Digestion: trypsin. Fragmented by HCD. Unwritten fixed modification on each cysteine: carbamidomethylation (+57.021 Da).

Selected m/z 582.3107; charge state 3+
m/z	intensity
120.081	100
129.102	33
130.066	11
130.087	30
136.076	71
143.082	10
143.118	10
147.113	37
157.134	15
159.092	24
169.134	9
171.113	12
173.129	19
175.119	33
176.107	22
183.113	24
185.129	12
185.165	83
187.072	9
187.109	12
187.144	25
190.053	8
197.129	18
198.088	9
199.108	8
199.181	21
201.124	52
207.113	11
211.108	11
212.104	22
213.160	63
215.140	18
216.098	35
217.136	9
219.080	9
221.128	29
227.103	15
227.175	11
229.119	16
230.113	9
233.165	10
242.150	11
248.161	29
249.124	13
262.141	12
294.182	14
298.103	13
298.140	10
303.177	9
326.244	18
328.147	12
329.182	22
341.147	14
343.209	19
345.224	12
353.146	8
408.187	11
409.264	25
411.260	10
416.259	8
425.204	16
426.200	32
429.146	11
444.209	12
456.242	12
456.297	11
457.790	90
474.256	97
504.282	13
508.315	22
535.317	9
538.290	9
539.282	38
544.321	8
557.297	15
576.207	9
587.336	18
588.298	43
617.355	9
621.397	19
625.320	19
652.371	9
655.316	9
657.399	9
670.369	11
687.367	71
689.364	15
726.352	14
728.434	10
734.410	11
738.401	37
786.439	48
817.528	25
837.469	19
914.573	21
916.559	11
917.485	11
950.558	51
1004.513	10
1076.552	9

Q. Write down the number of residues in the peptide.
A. 16 amino acid residues.

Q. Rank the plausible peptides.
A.
1. EVSQLIASMVVNPETK (confidence 99%)

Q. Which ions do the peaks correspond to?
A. y1 = 147.11 | y2 = 248.16 | y4 = 474.26 | y5 = 588.30 | y6 = 687.37 | y7 = 786.44 | y8 = 917.49 | y9 = 1004.51 | b2 = 229.12 | b4 = 444.21 | b5 = 557.30 | b6 = 670.37 | y1-H2O = 129.10 | y1-NH3 = 130.09 | y4-H2O = 456.24 | b2-H2O = 211.11 | b3-H2O = 298.14 | b4-H2O = 426.20 | b5-H2O = 539.28 | b6-H2O = 652.37 | a2 = 201.12 | SQL internal = 329.18 | NPE internal = 341.15
Probable co-eluting peptide: IVLVLSLYDK, 2+, precursor 581.86. Ions: b2 = 213.16 | y2 = 262.14 | b3 = 326.24 | y3 = 425.20 | y4 = 538.29 | y5 = 625.32 | y6 = 738.40 | y7 = 837.47 | y8 = 950.56